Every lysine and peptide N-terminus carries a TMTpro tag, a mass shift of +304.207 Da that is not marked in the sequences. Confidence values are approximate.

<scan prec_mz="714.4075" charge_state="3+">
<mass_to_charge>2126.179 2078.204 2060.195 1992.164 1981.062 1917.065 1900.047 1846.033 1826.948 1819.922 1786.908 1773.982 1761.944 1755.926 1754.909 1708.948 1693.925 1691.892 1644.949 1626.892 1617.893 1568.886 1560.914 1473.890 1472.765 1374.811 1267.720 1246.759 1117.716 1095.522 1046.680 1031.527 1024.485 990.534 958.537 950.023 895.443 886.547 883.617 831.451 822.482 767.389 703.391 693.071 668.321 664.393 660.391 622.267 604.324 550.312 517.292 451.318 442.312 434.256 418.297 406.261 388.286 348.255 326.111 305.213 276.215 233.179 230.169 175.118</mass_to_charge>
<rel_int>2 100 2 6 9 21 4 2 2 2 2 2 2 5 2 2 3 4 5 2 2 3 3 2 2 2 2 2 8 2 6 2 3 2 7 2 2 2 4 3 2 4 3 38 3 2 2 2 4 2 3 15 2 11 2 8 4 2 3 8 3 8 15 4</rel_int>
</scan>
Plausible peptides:
1) EM[Oxidation]SVQEAYKK (0.99)
PTMs: oxidation on M2; Mass error: -0.6 ppm; Bond coverage: 9 of 9; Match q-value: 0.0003; Protein: Desmoplakin (Dsp, E9Q557); Protein positions: 2488-2497; Taxon: Mus musculus; Precursor neutral mass: 2140.201 Da; Order not shown by the fragments: none
Fragment ions: 305.213 whole tag; 406.261 a1; 434.256 b1; 442.312 y2 2+; 451.318 y1; 517.292 b2-CH4SO; 604.324 b3-CH4SO; 668.321 b3; 693.071 precursor-CH4SO 3+; 703.391 b4-CH4SO; 767.389 b4; 831.451 b5-CH4SO; 883.617 y2; 895.443 b5; 1024.485 b6; 1031.527 b7-CH4SO; 1046.680 y3; 1095.522 b7; 1117.716 y4; 1246.759 y5; 1374.811 y6; 1473.890 y7; 1560.914 y8; 1626.892 b9-CH4SO

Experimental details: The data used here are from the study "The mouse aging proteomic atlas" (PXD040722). The sample was taken from Mus musculus. Experimental condition: strain: C57BL/6J; genotype: wild type; mixed in run: ages 6, 15, 24 and 30 months. Peptides were generated by digestion with trypsin. Acquisition instrument: Orbitrap Fusion Lumos.